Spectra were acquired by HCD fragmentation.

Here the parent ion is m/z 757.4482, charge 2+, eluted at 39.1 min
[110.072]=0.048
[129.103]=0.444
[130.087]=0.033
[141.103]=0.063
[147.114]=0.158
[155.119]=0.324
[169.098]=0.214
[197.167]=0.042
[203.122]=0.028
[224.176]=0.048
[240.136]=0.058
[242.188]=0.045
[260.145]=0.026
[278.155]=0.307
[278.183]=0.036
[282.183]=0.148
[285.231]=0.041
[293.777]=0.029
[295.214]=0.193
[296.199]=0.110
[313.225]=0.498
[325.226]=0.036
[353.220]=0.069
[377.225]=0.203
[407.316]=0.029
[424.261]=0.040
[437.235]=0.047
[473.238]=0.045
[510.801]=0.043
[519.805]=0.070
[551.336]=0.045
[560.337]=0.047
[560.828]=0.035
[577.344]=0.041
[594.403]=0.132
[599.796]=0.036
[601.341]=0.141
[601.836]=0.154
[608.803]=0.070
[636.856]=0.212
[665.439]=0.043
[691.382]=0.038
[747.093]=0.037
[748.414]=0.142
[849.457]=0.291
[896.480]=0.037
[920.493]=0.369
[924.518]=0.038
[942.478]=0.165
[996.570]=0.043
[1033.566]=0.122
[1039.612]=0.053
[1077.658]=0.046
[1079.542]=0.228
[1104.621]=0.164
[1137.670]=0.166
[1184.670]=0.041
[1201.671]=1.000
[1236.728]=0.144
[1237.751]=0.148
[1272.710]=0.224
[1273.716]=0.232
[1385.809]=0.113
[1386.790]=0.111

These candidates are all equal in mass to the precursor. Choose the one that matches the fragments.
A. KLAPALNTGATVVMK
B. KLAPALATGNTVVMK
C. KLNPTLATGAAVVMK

KLAPALATGNTVVMK, option B. Matching b and y ions: 18 for A, 22 for B and 10 for C.

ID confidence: 99%
Annotation:
147.114,y_1
278.155,y_2
377.225,y_3
577.344,y_5
691.382,y_6
748.414,y_7
849.457,y_8
920.493,y_9
1033.566,y_10
1104.621,y_11
1201.671,y_12
601.341,y_12 2+
1272.710,y_13
636.856,y_13 2+
1385.809,y_14
242.188,b_2
313.225,b_3
594.403,b_6
665.439,b_7
519.805,b_11 2+
1137.670,b_12
1236.728,b_13
129.103,y_1-H2O
130.087,y_1-NH3
260.145,y_2-H2O
224.176,b_2-H2O
295.214,b_3-H2O
296.199,b_3-NH3
510.801,b_11-H2O 2+
560.337,b_12-H2O 2+
560.828,b_12-NH3 2+
285.231,a_3
141.103,int. AP-CO
169.098,int. AP
240.136,int. APA
282.183,int. LAP
353.220,int. LAPA
1273.716,y_13 isotope